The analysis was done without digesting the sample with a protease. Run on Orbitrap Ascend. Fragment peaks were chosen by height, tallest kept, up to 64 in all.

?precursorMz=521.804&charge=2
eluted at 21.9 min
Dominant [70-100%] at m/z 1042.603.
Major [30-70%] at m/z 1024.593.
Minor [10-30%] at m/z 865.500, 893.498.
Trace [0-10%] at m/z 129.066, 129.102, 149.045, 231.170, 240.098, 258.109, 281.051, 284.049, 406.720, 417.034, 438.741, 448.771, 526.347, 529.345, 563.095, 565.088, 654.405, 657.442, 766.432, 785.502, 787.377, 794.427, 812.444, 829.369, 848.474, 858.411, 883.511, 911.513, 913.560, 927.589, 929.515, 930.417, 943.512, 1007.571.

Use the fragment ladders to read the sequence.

The precursor at m/z 521.804, charge 2+, has a neutral mass of 1041.593 Da.

y-ion series, C-terminus onward, starting at 19.018 (water plus a proton):
y2 231.170: +212.152 = a gap that fits L/I + V (order open)
y(n) 529.345: +298.175 = a stretch that the mass alone does not identify
y(n) 657.442: +128.097 = K
y(n) 785.502: +128.060 = Q
y(n) 913.560: +128.058 = Q
Step from the last y ion to MH+: 129.04 = E

Reading the b ions from the N-terminus, with a proton (1.007) as the start:
b2 258.109: +257.102 = a gap that fits A + W, or E + Q (order open)
b(n) 812.444: +554.335 = a stretch that the mass alone does not identify
b(n) 911.513: +99.069 = V
The gap from the last b ion to the whole peptide (MH+, less water) is 113.08, which corresponds to L/I

These steps get as far as EQQK{298.175}VL, leaving the gaps open. Any L could be I.

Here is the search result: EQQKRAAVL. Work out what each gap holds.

Gap 298.175 -> RAA (298.175)
Calculated mass 1041.593 Da; observed 1041.593 Da.

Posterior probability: 99%
Peak identities:
| m/z | ion |
|---|---|
| 231.170 | y2 |
| 529.345 | y5 |
| 657.442 | y6 |
| 785.502 | y7 |
| 913.560 | y8 |
| 258.109 | b2 |
| 812.444 | b7 |
| 406.720 | b7^2+ |
| 911.513 | b8 |
| 448.771 | y8-NH3^2+ |
| 240.098 | b2-H2O |
| 794.427 | b7-H2O |
| 893.498 | b8-H2O |
| 883.511 | a8 |
| 1042.603 | p |